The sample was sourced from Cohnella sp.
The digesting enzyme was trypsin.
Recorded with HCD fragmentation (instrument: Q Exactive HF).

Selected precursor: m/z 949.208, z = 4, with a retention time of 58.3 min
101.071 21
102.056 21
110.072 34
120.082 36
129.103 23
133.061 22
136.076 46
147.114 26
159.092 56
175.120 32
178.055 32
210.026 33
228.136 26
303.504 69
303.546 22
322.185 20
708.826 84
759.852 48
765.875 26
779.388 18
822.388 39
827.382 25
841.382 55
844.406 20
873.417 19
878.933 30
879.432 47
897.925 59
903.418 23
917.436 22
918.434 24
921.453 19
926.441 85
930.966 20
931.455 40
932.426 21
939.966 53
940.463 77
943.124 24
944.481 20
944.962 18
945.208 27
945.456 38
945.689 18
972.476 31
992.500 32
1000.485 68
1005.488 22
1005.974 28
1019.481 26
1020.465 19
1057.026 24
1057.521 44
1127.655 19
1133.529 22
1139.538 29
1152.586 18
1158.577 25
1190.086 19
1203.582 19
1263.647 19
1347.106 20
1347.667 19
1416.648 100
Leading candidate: LAHEQLHNGTGTGSDYLGWINLPFDYDKEEFAR (prob. 90%)
PTMs: none
Chemical formula: C171H245N45O54
Share of listed intensity explained: 54%
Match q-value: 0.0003
Order not fixed by the main ion series: L1-H3, E4-G9, T12-D15, N21-L22, P23-A32
Annotated peaks: imm(Q) (101.071); imm(E) (102.056); imm(H) (110.072); imm(F) (120.082); imm(Y) (136.076); imm(W) (159.092); y1 (175.120); internal IN (228.136); b3 (322.185); y11++ (708.826); b15++ (759.852); y13++ (822.388); b16++ (841.382); y14++ (878.933); y22+++ (879.432); b17++ (897.925); b18-H2O++ (917.436); b18++ (926.441); precursor-NH3++++ (944.962); precursor-NH3++++ 13C (945.208); precursor-NH3++++ 13C2 (945.456); b9 (1000.485); b19++ (1019.481); y17++ (1057.026); y17++ 13C (1057.521); b11 (1158.577); y23++ (1347.106); y11 (1416.648)